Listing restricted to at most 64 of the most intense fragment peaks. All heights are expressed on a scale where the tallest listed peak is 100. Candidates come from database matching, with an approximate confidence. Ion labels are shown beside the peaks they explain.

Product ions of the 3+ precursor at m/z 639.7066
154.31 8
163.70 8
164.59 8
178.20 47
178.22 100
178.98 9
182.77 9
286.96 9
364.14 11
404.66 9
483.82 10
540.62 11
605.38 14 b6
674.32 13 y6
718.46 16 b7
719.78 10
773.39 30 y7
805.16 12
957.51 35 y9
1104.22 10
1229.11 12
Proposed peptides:
1. HAVLALLK(gg)AIVQGQGER (strong)
Modifications: a diglycine remnant of ubiquitin on K8
Elemental formula: C84H145N27O24
Calculated mass: 1916.0956 Da
Mass error: +1.2 ppm
Matched intensity: 27%
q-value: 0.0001
From protein: Tuberin (TSC2, P49815)
Measured neutral mass: 1916.098 Da
Order not shown by the fragments: H1-L6, A9-I10, Q12-R17

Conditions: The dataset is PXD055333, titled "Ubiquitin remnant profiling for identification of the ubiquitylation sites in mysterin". The sample comes from Homo sapiens. Conditions of this sample: strain: HEK293T; material: cells; genotype: mysterin RING finger mutant (H4014N) overexpression; extract: K-ε-GG ubiquitin remnant peptide enrichment. The proteins underwent trypsin digestion. Fragment spectra were generated by HCD and measured on Orbitrap Fusion Lumos.